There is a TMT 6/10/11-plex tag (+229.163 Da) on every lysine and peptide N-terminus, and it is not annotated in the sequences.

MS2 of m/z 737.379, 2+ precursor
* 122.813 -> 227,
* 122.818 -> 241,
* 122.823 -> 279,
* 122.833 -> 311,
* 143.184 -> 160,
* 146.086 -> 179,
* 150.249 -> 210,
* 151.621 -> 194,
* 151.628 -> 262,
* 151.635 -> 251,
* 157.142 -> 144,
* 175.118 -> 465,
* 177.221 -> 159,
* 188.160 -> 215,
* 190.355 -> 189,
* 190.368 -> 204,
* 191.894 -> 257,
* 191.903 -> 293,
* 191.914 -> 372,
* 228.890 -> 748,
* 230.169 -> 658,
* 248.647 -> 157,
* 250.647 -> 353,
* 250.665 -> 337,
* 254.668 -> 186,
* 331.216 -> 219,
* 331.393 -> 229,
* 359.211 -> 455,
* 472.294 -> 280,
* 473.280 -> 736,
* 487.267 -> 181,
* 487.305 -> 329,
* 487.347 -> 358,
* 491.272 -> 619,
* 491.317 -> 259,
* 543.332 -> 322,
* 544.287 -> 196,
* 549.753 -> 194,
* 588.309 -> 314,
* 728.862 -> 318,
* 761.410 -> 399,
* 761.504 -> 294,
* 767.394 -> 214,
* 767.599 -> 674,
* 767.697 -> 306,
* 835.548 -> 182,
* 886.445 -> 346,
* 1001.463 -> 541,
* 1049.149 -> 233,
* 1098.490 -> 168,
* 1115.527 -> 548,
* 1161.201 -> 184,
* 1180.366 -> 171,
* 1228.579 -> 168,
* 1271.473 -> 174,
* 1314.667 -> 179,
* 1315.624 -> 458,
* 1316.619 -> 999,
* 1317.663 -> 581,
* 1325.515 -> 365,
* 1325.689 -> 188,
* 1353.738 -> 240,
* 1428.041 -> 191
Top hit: ELANNDDNLAR
Match confidence: 99%
Next best: -
PTMs: only the fixed ones
Formula: C57[13C]4H101N18[15N]O23
Calculated monoisotopic mass: 1472.7422 Da
Cleavages seen: 8 of 10
Fragment ions:
175.118: y1+
230.169: cleaved tag
331.216: a1+
359.211: b1+
472.294: b2+
473.280: y4+
543.332: b3+
549.753: y10-NH3++
588.309: y5+
728.862: parent-NH3++
886.445: b6+
1001.463: b7+
1098.490: b8-NH3+
1115.527: b8+
1228.579: b9+

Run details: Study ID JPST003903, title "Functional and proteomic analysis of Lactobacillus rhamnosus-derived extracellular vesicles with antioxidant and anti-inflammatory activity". Sampled organism(s): Lacticaseibacillus rhamnosus. The sample: strain: BS-Pro-8 (KCTC 15876BP); material: bacterial vesicles (extracellular vesicles and cell-derived vesicles, pooled); method: TMT 6-plex, nano-LC C18, Orbitrap Exploris 480; tmt channels: extracellular vesicles and cell-derived vesicles. Digest: trypsin. Ions fragmented via HCD.